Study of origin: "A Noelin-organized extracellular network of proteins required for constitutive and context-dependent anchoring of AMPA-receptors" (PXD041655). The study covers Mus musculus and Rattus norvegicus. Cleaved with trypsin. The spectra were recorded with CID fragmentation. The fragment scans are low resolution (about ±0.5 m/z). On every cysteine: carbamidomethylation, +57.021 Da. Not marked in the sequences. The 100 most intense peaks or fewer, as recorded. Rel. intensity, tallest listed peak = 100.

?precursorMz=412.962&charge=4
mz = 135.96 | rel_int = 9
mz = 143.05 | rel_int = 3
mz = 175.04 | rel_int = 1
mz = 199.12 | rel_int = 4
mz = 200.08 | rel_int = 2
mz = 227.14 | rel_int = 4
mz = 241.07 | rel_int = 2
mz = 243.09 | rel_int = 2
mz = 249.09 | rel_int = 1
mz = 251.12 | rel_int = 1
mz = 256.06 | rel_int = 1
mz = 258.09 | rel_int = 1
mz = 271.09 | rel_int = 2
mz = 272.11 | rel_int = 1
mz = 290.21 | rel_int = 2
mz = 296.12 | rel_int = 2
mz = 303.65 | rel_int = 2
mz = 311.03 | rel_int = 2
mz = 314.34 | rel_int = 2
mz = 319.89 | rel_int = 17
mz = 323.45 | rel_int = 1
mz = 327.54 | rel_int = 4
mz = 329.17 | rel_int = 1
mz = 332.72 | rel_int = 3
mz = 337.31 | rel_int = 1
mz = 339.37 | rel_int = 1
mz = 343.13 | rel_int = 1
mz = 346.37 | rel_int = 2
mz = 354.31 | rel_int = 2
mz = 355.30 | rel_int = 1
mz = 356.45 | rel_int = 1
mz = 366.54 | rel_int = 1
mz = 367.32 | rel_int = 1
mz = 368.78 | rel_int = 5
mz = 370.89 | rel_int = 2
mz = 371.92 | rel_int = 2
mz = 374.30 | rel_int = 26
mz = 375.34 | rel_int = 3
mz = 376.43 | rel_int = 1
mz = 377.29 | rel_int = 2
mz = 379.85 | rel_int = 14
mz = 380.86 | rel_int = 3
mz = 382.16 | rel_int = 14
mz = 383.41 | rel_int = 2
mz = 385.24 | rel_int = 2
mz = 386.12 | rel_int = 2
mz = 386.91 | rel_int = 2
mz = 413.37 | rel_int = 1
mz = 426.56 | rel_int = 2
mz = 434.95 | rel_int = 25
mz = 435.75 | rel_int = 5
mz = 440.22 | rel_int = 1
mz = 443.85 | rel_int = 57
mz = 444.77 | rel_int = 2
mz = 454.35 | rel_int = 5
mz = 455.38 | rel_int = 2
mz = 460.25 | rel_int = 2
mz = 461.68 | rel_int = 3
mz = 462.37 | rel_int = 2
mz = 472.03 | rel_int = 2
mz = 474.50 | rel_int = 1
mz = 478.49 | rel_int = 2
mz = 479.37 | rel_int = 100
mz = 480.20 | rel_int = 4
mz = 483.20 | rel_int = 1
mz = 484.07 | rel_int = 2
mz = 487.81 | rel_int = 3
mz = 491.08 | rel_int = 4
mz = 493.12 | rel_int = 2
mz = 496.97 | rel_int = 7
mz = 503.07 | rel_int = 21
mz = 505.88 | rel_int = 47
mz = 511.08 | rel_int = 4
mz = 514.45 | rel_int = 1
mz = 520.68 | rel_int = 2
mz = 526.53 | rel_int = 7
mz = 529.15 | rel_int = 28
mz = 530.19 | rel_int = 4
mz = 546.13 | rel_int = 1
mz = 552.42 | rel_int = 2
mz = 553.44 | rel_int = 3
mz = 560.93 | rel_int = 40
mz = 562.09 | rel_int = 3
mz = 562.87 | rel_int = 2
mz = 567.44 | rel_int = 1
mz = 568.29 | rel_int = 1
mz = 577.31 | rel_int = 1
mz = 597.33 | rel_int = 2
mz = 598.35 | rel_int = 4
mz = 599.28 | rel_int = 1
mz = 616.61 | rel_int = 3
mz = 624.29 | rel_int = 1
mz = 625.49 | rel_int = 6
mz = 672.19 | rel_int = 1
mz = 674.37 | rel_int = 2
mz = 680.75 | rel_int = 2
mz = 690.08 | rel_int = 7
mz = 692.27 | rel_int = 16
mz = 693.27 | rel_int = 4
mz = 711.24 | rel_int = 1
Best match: AAGAEEYAQQEVVKR
Chance of being right: 99%
Modified residues: none
Calculated mass: 1647.8216 Da
Bond coverage: 7 of 14
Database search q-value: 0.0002
Protein match: 2',3'-cyclic-nucleotide 3'-phosphodiesterase (Cnp, P16330)
Protein's organism: Mus musculus
Measured neutral mass: 1647.819 Da
Order not fixed by the main ion series: G3-A4, Q10-R15
Fragment annotation:
* 379.85 = y6(2+)
* 443.85 = y7(2+)
* 479.37 = y8(2+)
* 319.89 = y8(3+)
* 560.93 = y9(2+)
* 374.30 = y9(3+)
* 625.49 = y10(2+)
* 690.08 = y11(2+)
* 503.07 = y13(3+)
* 143.05 = b2
* 271.09 = b4
* 529.15 = b6
* 692.27 = b7
* 434.95 = y7-H2O(2+)
* 382.16 = b8(2+) or b5-H2O
* 135.96 = imm(Y)
* 530.19 = b6 M+1
* 693.27 = b7 M+1